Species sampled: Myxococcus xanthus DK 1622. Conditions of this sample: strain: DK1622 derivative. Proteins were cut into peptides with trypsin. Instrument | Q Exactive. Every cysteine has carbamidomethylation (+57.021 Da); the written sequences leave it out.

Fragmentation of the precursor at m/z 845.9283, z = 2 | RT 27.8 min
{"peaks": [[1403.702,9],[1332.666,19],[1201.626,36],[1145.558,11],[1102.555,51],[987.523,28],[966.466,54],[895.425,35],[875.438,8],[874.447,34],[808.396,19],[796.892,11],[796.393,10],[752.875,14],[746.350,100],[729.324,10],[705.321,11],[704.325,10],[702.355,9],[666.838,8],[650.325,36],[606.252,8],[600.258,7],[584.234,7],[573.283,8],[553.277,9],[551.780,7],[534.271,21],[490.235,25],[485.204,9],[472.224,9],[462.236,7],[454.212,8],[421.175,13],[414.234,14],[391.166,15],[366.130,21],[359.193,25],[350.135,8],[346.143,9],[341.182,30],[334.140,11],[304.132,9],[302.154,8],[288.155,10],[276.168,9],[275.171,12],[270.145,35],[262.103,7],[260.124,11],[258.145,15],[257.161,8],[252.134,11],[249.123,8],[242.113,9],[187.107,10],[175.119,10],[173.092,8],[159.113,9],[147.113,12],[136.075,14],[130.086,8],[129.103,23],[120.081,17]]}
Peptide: VSTAMVDLKPDMQQK [99%]
Monoisotopic mass: 1689.8430 Da | Mass error: -0.6 ppm | Explained intensity: 65% | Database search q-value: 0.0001 | Taxon: Myxococcus xanthus | Precursor neutral mass: 1689.842 Da
Assignments: y1-H2O+ at 129.103, y1-NH3+ at 130.086, y1+ at 147.113, a2+ at 159.113, int(TA) at 173.092, b2+ at 187.107, int(STA-H2O) at 242.113, y2-H2O+ at 257.161, y2-NH3+ at 258.145, int(STA) at 260.124, b3-H2O+ at 270.145, y2+ at 275.171, b3+ at 288.155, int(AMV) at 302.154, int(TAM) at 304.132, b4-H2O+ at 341.182, int(MVD) at 346.143, b4+ at 359.193, int(STAM) at 391.166, a5+ at 462.236, b5-H2O+ at 472.224, b5+ at 490.235, y4+ at 534.271, y9++ at 551.780, y11++ at 666.838, y12++ at 702.355, b7+ at 704.325, y6-NH3+ at 729.324, y6+ at 746.350, y13++ at 752.875, y14++ at 796.393, y14++ isotope at 796.892, y7+ at 874.447, y8+ at 987.523, y9+ at 1102.555, y10+ at 1201.626, y11+ at 1332.666, y12+ at 1403.702